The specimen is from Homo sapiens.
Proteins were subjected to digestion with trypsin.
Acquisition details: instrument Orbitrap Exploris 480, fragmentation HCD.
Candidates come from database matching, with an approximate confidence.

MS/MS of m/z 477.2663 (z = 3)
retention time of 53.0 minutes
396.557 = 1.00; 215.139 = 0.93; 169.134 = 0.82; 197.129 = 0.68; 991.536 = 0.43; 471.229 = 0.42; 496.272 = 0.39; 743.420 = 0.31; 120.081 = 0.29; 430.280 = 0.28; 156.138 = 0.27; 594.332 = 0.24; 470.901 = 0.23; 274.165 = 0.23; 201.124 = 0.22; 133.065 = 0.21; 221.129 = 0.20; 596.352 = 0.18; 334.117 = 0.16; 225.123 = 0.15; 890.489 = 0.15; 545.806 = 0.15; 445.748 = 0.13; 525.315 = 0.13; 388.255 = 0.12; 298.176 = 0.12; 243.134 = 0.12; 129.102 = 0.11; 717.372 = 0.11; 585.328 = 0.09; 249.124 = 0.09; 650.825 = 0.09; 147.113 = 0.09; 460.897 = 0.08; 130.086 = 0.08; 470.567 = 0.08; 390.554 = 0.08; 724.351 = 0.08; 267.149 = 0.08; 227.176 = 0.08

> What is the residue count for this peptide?
It contains 12 residues.

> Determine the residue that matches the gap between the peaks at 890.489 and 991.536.
The difference is 101.047, which corresponds to threonine (T), residue mass 101.048.

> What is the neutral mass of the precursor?
Computed: 1428.777 Da. Method: (m/z − 1.00728) × 3.

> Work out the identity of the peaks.
147.113 (y1) | 388.255 (y3) | 525.315 (y4) | 596.352 (y5) | 743.420 (y6) | 890.489 (y7) | 445.748 (y7(2+)) | 991.536 (y8) | 496.272 (y8(2+)) | 545.806 (y9(2+)) | 594.332 (y10(2+)) | 396.557 (y10(3+)) | 243.134 (b2) | 129.102 (y1-H2O) | 130.086 (y1-NH3) | 585.328 (y10-H2O(2+)) | 225.123 (b2-H2O) | 215.139 (a2) | 169.134 (int. PV-CO) | 197.129 (int. PV) | 201.124 (int. VT) | 221.129 (int. TF-CO) | 249.124 (int. TF) | 298.176 (int. PVT) | 120.081 (immonium F)

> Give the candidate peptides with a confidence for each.
ELPVTFFAHLQK
Estimated confidence: firm
Runners-up: none close